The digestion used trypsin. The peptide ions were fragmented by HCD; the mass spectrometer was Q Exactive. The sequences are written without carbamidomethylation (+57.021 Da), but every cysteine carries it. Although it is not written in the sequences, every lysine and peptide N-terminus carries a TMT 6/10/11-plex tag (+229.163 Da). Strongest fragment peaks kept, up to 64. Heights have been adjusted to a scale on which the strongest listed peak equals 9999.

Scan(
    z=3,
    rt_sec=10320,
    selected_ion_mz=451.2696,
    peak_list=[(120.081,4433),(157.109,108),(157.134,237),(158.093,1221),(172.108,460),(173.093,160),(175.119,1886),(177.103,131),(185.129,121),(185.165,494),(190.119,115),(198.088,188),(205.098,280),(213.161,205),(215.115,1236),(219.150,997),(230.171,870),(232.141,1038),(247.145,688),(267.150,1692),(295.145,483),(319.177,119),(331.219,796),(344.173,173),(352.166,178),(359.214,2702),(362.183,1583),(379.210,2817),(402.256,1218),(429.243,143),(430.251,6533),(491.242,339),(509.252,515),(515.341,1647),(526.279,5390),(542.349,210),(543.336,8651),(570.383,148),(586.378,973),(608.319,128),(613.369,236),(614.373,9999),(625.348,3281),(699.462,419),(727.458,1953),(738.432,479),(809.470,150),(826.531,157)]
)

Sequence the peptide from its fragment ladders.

Precursor record: m/z 451.2696 | charge 3+ | neutral mass 1350.787 Da.

y ladder, starting at 19.018 for water plus a proton, read from the C-terminus:
y1 175.119: +156.101 = R
y2 232.141: +57.022 = G
y3 379.210: +147.069 = F
y4 526.279: +147.069 = F
y5 625.348: +99.069 = V
y6 738.432: +113.084 = L/I
y7 809.470: +71.038 = A
Step from the last y ion to MH+: 542.32 = residues left unassigned

b series, N-terminal residue first, counted from a proton (1.007):
b1 359.214: +358.207 = E with the terminal +229.16
b2 430.251: +71.037 = A
b3 543.336: +113.085 = L/I
b4 614.373: +71.037 = A
b5 727.458: +113.085 = L/I
b6 826.531: +99.073 = V

Match: EALAIVFFGR, calculated mass 1350.786 Da. The masses do not tell L from I, so that choice is not read from the ladders.

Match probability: 99%
Ion assignments:
* 120.081 = imm(F)
* 157.109 = y1-H2O
* 157.134 = internal AL-CO
* 158.093 = y1-NH3
* 175.119 = y1
* 177.103 = internal FG-CO
* 185.129 = internal AL
* 185.165 = internal IV-CO
* 205.098 = internal FG
* 213.161 = internal IV
* 215.115 = y2-NH3
* 219.150 = internal VF-CO
* 230.171 = intact tag
* 232.141 = y2
* 247.145 = internal VF
* 267.150 = internal FF-CO
* 295.145 = internal FF
* 331.219 = a1
* 352.166 = internal FFG
* 359.214 = b1
* 362.183 = y3-NH3
* 379.210 = y3
* 402.256 = a2
* 430.251 = b2
* 509.252 = y4-NH3
* 515.341 = a3
* 526.279 = y4
* 543.336 = b3
* 586.378 = a4
* 608.319 = y5-NH3
* 614.373 = b4
* 625.348 = y5
* 699.462 = a5
* 727.458 = b5
* 738.432 = y6
* 809.470 = y7
* 826.531 = b6